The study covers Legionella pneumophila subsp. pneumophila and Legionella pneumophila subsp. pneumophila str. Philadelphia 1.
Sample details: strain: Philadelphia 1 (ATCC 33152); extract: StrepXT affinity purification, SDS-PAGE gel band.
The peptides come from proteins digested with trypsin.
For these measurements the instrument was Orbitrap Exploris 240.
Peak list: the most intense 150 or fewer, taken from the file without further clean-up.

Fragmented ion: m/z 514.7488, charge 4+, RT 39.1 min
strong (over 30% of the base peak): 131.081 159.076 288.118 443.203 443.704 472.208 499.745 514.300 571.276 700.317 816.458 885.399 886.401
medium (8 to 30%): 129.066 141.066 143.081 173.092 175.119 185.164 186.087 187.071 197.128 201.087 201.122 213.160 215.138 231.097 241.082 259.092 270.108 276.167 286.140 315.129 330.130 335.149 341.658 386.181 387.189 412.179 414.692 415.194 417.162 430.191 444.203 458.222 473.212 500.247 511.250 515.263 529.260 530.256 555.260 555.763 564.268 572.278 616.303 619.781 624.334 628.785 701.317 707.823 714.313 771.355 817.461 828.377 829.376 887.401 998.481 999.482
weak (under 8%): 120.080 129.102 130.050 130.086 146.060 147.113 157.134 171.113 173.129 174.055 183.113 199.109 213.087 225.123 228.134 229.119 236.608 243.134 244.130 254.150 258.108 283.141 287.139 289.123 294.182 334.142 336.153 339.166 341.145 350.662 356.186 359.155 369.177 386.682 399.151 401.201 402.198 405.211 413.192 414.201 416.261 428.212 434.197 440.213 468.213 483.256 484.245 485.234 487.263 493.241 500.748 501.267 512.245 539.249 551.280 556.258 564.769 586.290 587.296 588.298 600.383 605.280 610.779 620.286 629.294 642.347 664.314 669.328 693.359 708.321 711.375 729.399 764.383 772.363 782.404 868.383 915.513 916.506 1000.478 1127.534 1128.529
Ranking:
1. AATGEVISAEELGGAEVHC[Carbamidomethyl]R (prob. 0.99)
Mods: carbamidomethylation on C19
Molecular formula: C84H138N26O32S
Calculated monoisotopic mass: 2054.9691 Da
Precursor error: -1.5 ppm
Share of listed intensity explained: 77%
Bond coverage: 16 of 19
From protein: Propionyl CoA carboxylase beta subunit (lpg1827, Q5ZUH1)
Protein positions: 221-240
Species: Legionella pneumophila
Residues the ladder does not order: G4-E5, S8-A9
Assignments: 885.40 -> y8; 443.20 -> y8++; 472.21 -> y3; 886.40 -> y8 isotope; 288.12 -> int. TGE; 159.08 -> int. TG; 499.75 -> y9++; 443.70 -> y8++ isotope; 571.28 -> y4; 700.32 -> y5; 131.08 -> int. TG-CO; 143.08 -> b2; 201.09 -> int. AE; 828.38 -> y7; 511.25 -> b6-H2O; 414.69 -> y7++; 529.26 -> b6; 175.12 -> y1; 998.48 -> y9; 185.16 -> int. VI-CO; 259.09 -> int. EE; 335.15 -> y2; 500.25 -> y9++ isotope; 215.14 -> int. EL-CO; 430.19 -> b5; 286.14 -> y4++; 555.26 -> y10-H2O++; 173.09 -> int. AT; 417.16 -> int. SAEE; 412.18 -> b5-H2O; 771.36 -> y6; 387.19 -> int. TGEV; 887.40 -> y8 2nd isotope; 444.20 -> y8++ 2nd isotope; 315.13 -> int. GGAE; 619.78 -> y11-H2O++; 829.38 -> y7 isotope; 999.48 -> y9 isotope; 141.07 -> int. TG-H2O; 241.08 -> int. EE-H2O; 572.28 -> y4 isotope; 564.27 -> y10++; 213.16 -> int. VI; 187.07 -> int. GE; 707.82 -> y13++; 473.21 -> y3 isotope; 628.79 -> y11++; 624.33 -> b7-H2O; 386.18 -> y6++; 129.07 -> int. GA; 701.32 -> y5 isotope; 555.76 -> y10-H2O++ isotope; 270.11 -> int. TGE-H2O; 415.19 -> y7++ isotope; 330.13 -> int. AEE; 341.66 -> y5-H2O++; 231.10 -> int. EE-CO; 186.09 -> int. GGA; 201.12 -> int. IS; 258.11 -> int. GAE; 708.32 -> y13++ isotope; 1127.53 -> y10; 501.27 -> a6; 620.29 -> y11-H2O++ isotope; 244.13 -> b3; 171.11 -> int. LG; 183.11 -> int. IS-H2O; 782.40 -> b9-H2O; 642.35 -> b7; 564.77 -> y10++ isotope; 359.16 -> int. ATGE; 229.12 -> int. EV; 236.61 -> y3++; 434.20 -> y8-H2O++; 350.66 -> y5++; 289.12 -> int. TGE isotope; 228.13 -> int. LGG; 402.20 -> a5; 173.13 -> int. IS-CO; 401.20 -> int. ISAE; 1128.53 -> y10 isotope; 336.15 -> y2 isotope; 500.75 -> y9++ 2nd isotope; 243.13 -> int. EL; 772.36 -> y6 isotope; 386.68 -> y6++ isotope; 225.12 -> int. EL-H2O; 283.14 -> b4-H2O; 1000.48 -> y9 2nd isotope